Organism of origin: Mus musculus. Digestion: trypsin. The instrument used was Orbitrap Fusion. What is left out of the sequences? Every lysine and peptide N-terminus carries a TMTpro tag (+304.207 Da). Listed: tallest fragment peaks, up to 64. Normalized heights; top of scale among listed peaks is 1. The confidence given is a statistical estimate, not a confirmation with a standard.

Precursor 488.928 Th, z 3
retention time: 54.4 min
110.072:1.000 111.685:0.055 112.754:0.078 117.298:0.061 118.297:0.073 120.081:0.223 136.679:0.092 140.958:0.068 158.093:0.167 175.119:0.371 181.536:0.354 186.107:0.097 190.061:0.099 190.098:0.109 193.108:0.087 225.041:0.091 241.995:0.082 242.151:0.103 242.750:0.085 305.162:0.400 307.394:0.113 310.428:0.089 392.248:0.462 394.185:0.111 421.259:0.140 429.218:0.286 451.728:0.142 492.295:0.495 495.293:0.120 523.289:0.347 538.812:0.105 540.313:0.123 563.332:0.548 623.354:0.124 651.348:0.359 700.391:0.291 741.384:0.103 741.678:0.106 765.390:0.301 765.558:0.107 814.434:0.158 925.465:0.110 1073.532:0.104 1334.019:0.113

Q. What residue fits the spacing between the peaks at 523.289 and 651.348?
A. It works out to 128.059, which fits glutamine (Q) (residue mass 128.059).

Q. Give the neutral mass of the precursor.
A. Result 1463.762 Da; calc: (m/z − 1.00728) × 3.

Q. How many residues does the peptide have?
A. Peptide length = 10 residues.

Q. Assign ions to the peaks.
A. 110.072 H immonium, 563.332 y5, 492.295 y4, 392.248 b1, 305.162 y2-17, 175.119 y1, 651.348 b3, 523.289 b2, 765.390 b4, 700.391 y6, 120.081 F immonium, 158.093 y1-17, 814.434 y7, 451.728 b5^2, 421.259 y3, 623.354 a3, 495.293 a2, 394.185 internal NHAA, 925.465 y8-17, 1073.532 y9, 242.151 internal AAV

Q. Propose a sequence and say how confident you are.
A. SMQNHAAVFR, probability 0.99

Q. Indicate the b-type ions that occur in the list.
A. b1, b2, b3, b4 and b5.

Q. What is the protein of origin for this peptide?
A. Succinate dehydrogenase [ubiquinone] flavoprotein subunit, mitochondrial (Sdha, Q8K2B3), residues 518 to 527.